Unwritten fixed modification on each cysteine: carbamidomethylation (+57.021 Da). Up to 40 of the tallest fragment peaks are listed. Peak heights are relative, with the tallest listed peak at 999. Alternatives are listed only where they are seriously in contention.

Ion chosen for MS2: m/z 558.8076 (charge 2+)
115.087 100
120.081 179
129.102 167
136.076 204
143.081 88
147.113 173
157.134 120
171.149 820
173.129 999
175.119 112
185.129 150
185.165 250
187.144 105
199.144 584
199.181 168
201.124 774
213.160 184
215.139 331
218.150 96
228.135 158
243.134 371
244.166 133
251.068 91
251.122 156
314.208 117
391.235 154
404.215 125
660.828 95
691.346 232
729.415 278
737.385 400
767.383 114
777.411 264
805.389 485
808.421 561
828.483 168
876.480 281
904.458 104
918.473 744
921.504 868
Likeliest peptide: VVINMGVGEAK (prob. 0.99)
Calculated monoisotopic mass: 1115.6009 Da
Error: -0.2 ppm
Matched intensity: 37%
Annotated peaks:
m/z 171.149: a2
m/z 201.124: y2-NH3
m/z 918.473: y9
m/z 199.144: b2
m/z 805.389: y8
m/z 691.346: y7
m/z 147.113: y1
m/z 129.102: y1-H2O
m/z 404.215: y4
m/z 218.150: y2

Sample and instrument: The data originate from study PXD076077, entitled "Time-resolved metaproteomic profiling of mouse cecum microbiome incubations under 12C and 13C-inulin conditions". Mouse cecal microbial communities were incubated anaerobically in diluted medium with inulin, either unlabeled or uniformly 13C-labeled, to trace substrate assimilation into proteins by proteomic stable isotope probing. Samples were taken over a 24-hour time course (0–24 h) with biological replicates and analysed by label-free metaproteomics. The digestion used trypsin. The spectra come from Orbitrap Fusion, and fragmentation was by HCD.